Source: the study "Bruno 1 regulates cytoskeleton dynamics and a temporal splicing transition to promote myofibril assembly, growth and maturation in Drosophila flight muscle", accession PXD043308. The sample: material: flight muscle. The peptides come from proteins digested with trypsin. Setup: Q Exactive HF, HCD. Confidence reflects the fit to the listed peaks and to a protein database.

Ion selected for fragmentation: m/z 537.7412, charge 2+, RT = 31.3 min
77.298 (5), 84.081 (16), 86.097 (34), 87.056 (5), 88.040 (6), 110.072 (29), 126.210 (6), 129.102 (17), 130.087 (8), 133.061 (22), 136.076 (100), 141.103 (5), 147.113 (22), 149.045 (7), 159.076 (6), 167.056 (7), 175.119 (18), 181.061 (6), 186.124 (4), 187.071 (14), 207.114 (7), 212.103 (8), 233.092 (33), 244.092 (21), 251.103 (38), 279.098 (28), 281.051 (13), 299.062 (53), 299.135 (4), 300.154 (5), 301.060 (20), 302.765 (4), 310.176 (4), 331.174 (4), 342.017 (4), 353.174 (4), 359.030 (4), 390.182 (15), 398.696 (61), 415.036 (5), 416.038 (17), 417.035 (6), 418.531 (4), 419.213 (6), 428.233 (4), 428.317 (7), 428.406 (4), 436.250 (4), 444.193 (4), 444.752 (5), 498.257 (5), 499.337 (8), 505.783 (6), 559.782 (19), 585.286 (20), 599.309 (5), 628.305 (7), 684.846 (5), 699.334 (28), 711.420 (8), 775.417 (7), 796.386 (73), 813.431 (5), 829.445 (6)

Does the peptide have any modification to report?
No, nothing to report.

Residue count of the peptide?
9 residues in total.

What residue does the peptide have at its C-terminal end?
K (lysine).

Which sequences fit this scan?
YDPNSSTYK - 99%

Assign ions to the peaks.
147.113 y1 +K
310.176 y2 +Y
498.257 y4 +ST
585.286 y5 +S
699.334 y6 +N
796.386 y7 +P
398.696 y7++
279.098 b2 +YD
129.102 y1-H2O
130.087 y1-NH3
390.182 y7-NH3++
251.103 a2
212.103 internal PN
299.135 internal PNS
84.081 imm(K-NH3)
87.056 imm(N)
88.040 imm(D)
136.076 imm(Y)

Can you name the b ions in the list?
b2.